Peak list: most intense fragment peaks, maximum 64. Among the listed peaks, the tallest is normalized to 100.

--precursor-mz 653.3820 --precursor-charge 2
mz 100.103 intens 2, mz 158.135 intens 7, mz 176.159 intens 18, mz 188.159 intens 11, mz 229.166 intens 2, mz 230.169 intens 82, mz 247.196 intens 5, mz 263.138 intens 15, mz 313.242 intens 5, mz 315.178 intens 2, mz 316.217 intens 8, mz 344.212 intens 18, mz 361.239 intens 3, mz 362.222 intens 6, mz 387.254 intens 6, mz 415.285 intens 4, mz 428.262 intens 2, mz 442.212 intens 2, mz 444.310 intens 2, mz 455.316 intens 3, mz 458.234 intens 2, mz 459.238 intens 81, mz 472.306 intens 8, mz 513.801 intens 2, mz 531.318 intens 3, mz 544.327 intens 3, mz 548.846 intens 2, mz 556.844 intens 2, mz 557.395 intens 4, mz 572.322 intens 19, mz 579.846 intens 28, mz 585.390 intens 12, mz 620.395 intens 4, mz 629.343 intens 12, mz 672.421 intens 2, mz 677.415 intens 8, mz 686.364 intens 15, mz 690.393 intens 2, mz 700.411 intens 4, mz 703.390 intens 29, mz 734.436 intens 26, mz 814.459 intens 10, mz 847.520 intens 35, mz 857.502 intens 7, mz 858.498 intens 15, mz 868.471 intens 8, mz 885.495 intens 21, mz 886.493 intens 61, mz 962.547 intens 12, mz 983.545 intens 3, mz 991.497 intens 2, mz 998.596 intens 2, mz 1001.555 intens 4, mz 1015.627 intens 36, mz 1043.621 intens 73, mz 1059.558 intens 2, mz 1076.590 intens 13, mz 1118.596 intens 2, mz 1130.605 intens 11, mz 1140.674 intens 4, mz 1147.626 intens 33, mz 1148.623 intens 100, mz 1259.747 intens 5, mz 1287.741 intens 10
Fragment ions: {"y2": 263.14, "y3": 620.40, "y4": 677.42, "y5": 734.44, "y6": 847.52, "y7": 962.55, "b1": 344.21, "b2": 459.24, "b3": 572.32, "b4": 629.34, "b5": 686.36, "b6": 1043.62, "b7": 1140.67, "b2-NH3": 442.21, "b6-NH3(2+)": 513.80, "a1": 316.22, "a3": 544.33, "a6": 1015.63, "GGK[TMT6plex] internal": 472.31, "LGGK[TMT6plex] internal": 585.39, "cleaved tag": 230.17}
Potential peptides:
- [TMT6plex]-NDLGGK[TMT6plex]PF [firm, 99%]
Elemental formula: C54[13C]8H98N12[15N]2O16
Theoretical neutral mass: 1304.7494 Da
Mass error: +0.0 ppm
Backbone bonds with an ion: 7 of 7
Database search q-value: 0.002
Protein match: Uncharacterized protein (NEMVEDRAFT_v1g243450, A7S7W7)
Residues: 542-549
Observed mass: 1304.749 Da
Peptide ends: one end was not made by the enzyme
Order not shown by the fragments: none

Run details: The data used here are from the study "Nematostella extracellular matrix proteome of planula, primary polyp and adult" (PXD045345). Sample origin: Nematostella vectensis. Experimental condition: material: decellularized mesoglea (extracellular matrix). Digestion enzyme: trypsin. Acquired on Q Exactive.